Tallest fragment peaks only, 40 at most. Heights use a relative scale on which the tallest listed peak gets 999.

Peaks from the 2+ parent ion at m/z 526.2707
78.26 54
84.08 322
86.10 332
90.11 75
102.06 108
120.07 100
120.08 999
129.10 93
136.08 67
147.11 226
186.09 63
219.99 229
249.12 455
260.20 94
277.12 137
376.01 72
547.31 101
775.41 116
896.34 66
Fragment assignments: imm. K-17 = 84.08, imm. L/I = 86.10, imm. E = 102.06, imm. F = 120.08, y1-18 = 129.10, y1 = 147.11, a2 = 249.12, y2 = 260.20, b2 = 277.12, y5 = 547.31, y7 = 775.41
Best candidate: [Acetyl]-FSN[Deamidated]ITEGIK - almost certain, 98%
Chemical formula: C47H74N10O17 | Matched intensity: 80% | Precursor neutral mass: 1050.527 Da | Order not fixed by the main ion series: F1-S2, N3-I4, T5-G7

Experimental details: Species sampled: Borreliella burgdorferi. Experimental condition: strain: B31-5A4; method: Q Exactive.